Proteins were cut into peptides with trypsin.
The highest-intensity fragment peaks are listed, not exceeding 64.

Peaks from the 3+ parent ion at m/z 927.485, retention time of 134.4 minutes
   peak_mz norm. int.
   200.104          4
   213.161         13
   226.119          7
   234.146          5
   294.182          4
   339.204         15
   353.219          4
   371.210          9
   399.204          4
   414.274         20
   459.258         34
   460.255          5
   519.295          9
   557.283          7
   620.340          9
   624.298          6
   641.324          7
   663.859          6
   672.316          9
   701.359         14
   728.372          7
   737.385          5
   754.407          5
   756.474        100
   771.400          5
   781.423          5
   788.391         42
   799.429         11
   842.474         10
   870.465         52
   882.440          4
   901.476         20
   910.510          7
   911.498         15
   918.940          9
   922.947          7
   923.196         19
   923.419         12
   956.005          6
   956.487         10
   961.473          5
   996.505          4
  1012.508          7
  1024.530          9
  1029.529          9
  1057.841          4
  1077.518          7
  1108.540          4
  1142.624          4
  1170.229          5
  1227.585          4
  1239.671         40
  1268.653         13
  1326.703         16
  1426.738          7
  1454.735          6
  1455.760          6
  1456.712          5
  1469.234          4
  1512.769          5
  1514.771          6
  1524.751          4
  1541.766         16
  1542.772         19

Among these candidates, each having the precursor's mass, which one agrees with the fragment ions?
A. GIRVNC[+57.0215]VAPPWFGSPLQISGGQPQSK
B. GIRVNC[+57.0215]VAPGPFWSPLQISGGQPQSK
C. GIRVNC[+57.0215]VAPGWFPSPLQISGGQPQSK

Answer: B

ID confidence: 99%
Explained peaks: 226.119: internal QP | 234.146: y2 | 339.204: internal PLQ | 399.204: internal PGPF | 459.258: y4 | 620.340: y12(2+) | 663.859: y13(2+) | 672.316: internal PGPFWS | 701.359: y7 | 771.400: b14(2+) | 781.423: b7-H2O | 788.391: y8 | 799.429: b7 | 842.474: a8 | 870.465: b8 | 901.476: y9 | 956.005: y18(2+) | 1012.508: y10-NH3 | 1024.530: b10 | 1029.529: y10 | 1142.624: y11 | 1239.671: y12 | 1268.653: b12 | 1326.703: y13 | 1426.738: a13 | 1454.735: b13 | 1512.769: y14 | 1524.751: b14-NH3 | 1541.766: b14 | 1542.772: b14 isotope